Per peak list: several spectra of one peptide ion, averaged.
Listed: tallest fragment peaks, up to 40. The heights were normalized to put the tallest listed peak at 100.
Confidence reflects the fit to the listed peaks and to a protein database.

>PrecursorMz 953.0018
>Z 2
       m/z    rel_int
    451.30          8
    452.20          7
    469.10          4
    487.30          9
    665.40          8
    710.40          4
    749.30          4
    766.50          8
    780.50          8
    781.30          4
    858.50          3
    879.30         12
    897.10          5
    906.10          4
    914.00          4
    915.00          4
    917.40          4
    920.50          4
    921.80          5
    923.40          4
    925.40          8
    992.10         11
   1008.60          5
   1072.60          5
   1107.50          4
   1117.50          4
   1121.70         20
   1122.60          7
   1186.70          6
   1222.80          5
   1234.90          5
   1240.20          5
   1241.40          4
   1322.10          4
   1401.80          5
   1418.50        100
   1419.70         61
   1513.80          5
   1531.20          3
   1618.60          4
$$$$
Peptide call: GAASSIPSLLEVDGSFNLK (confidence 99%)
Modified residues: none
Formula: C84H137N21O29
Backbone bonds with an ion: 6 of 18
From protein: Ribokinase (rbk1, O60116)
Protein positions: 297-315
Matched peaks:
469.10 → b6-H2O
487.30 → b6
665.40 → y6
780.50 → y7
879.30 → y8
1107.50 → b12-H2O
1121.70 → y10
1122.60 → y10 13C
1222.80 → b13-H2O
1234.90 → y11
1401.80 → y13-NH3
1418.50 → y13
1419.70 → y13 13C

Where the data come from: The sample under study is from Schizosaccharomyces pombe. Peptides were fragmented with CID. Fragment tolerance: 0.5 m/z.